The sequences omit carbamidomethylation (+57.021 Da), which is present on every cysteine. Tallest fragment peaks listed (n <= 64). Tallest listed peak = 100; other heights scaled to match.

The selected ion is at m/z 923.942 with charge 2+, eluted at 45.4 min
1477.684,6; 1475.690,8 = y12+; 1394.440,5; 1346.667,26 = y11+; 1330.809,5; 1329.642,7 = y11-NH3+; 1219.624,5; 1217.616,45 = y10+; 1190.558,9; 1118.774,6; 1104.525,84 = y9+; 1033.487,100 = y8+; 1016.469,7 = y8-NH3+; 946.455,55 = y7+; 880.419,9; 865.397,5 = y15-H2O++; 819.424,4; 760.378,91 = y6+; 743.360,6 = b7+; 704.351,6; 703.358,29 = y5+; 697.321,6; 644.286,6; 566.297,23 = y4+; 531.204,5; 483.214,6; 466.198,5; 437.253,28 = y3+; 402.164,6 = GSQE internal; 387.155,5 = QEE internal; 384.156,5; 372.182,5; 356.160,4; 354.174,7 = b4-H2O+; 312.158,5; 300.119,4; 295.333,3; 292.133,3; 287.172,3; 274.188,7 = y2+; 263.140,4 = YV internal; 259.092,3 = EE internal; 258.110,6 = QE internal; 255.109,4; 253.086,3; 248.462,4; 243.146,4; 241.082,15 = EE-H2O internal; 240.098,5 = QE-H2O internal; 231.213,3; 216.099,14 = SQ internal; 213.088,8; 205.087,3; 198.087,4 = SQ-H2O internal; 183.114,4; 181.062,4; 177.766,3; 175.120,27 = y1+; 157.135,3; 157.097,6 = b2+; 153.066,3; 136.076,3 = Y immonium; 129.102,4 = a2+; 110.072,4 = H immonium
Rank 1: VGSQEELASWGHEYVR
Assignment confidence: confident, 99%
Modifications: none | Theoretical neutral mass: 1845.8646 Da | Bond coverage: 13 of 15 | Protein's organism: Homo sapiens | Order taken from the database: V1-G2, S3-Q4

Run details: Sample from Homo sapiens. Fragmentation was carried out by HCD.